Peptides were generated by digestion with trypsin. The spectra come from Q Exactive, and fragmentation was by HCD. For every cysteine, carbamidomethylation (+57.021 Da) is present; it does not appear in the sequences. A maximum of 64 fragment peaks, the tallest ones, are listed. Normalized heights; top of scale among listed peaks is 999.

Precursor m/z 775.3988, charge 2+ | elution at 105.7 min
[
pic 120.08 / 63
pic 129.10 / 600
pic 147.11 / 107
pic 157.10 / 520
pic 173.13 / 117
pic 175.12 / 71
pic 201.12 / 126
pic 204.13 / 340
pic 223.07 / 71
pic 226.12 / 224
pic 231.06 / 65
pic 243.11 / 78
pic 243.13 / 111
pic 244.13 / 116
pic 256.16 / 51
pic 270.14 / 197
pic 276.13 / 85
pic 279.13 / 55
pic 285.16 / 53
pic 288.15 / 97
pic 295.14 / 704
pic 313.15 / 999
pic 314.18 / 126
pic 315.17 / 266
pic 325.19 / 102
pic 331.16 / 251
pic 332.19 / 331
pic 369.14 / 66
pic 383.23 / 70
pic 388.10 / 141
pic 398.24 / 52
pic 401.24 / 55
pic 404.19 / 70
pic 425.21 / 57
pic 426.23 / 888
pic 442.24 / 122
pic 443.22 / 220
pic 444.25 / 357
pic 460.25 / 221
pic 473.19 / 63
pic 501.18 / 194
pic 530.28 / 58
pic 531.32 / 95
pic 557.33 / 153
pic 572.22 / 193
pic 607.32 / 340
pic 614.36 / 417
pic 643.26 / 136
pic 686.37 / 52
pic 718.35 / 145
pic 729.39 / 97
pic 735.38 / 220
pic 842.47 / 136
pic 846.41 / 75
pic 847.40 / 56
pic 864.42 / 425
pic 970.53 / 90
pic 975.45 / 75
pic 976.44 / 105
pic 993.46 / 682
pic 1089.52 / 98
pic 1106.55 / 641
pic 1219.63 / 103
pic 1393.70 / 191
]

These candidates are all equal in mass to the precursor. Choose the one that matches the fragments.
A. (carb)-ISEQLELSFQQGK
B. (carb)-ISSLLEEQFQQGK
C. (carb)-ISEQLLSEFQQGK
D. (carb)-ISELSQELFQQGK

Selected: B, (carb)-ISSLLEEQFQQGK. How many b and y ions does each candidate match? 8 for A, 17 for B, 8 for C and 8 for D.

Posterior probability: 90%
Matched peaks:
120.08 → imm. F
129.10 → a1
147.11 → y1
157.10 → b1
173.13 → int SL-CO
201.12 → int SL
204.13 → y2
226.12 → b2-H2O
243.13 → int LE
244.13 → b2
270.14 → int SSL-H2O
276.13 → int QF
288.15 → int SSL
313.15 → b3-H2O
314.18 → y3-H2O
315.17 → y3-NH3
331.16 → b3
332.19 → y3
401.24 → int SSLL
404.19 → int QFQ
426.23 → b4-H2O
442.24 → y4-H2O
443.22 → y4-NH3
444.25 → b4
460.25 → y4
557.33 → b5
607.32 → y5
686.37 → b6
718.35 → y6-NH3
735.38 → y6
846.41 → y7-H2O
847.40 → y7-NH3
864.42 → y7
975.45 → y8-H2O
976.44 → y8-NH3
993.46 → y8
1089.52 → y9-NH3
1106.55 → y9
1219.63 → y10
1393.70 → y12